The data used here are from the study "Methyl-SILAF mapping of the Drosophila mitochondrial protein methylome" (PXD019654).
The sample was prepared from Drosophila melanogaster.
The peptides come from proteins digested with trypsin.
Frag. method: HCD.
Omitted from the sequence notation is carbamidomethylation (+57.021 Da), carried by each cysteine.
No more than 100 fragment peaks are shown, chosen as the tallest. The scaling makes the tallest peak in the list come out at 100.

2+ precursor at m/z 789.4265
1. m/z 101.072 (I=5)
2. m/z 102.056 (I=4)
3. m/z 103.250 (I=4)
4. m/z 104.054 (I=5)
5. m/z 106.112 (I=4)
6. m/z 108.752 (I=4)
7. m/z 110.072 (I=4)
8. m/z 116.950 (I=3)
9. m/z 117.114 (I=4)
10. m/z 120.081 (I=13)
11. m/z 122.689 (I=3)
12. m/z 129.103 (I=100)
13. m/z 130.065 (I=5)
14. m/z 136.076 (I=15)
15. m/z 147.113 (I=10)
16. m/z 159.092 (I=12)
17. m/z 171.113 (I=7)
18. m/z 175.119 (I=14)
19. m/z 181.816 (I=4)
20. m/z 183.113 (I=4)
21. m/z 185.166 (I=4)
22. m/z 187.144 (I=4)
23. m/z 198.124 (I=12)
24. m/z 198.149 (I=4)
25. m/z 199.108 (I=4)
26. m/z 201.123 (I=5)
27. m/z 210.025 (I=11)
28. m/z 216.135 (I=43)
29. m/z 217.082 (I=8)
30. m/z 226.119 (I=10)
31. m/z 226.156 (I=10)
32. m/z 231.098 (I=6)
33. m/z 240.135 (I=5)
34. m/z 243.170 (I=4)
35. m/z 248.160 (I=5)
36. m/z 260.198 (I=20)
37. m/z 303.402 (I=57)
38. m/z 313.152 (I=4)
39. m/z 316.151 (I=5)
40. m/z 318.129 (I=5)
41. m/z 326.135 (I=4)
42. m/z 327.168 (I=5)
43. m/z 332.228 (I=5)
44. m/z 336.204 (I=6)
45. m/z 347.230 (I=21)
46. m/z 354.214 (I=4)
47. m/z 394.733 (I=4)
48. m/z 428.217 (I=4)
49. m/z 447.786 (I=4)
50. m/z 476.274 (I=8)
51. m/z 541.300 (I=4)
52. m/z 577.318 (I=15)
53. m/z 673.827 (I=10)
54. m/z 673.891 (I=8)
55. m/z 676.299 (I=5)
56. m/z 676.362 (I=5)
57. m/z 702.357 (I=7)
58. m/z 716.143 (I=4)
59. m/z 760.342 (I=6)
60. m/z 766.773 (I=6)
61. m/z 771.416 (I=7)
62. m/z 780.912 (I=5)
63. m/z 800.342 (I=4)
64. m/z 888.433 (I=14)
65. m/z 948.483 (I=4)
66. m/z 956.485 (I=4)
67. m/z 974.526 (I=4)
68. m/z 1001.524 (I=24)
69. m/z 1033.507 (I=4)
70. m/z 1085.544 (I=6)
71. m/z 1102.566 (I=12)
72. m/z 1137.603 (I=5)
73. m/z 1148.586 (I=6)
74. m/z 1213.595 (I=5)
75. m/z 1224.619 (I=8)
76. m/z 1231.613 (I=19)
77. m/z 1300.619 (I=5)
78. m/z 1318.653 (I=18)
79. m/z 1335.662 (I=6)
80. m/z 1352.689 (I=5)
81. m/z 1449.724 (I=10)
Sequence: KPQSFNWLTESKL, 0.99
PTMs: none; Molecular formula: C73H112N18O21; Calculated mass: 1576.8249 Da; Backbone bonds with an ion: 10 of 12; Protein match: 2-hydroxyacyl-CoA lyase (Hacl, Q7K3B7); Taxon: Drosophila melanogaster; Residues the ladder does not order: F5-N6, K12-L13
Fragment assignments: {"y2": 260.198, "y3": 347.230, "y4": 476.274, "y5": 577.318, "y9": 1137.603, "y10": 1224.619, "y11": 1352.689, "y12": 1449.724, "b2": 226.156, "b3": 354.214, "b6": 702.357, "b7": 888.433, "b8": 1001.524, "b9": 1102.566, "b10": 1231.613, "b11": 1318.653, "y2-NH3": 243.170, "y11-NH3": 1335.662, "b3-H2O": 336.204, "b9-NH3": 1085.544, "b10-H2O": 1213.595, "b11-H2O": 1300.619, "parent-NH3++": 780.912, "PQS internal": 313.152, "TES internal": 318.129, "PQSFNW internal": 760.342, "imm. Q": 101.072, "imm. E": 102.056, "imm. F": 120.081, "imm. W": 159.092}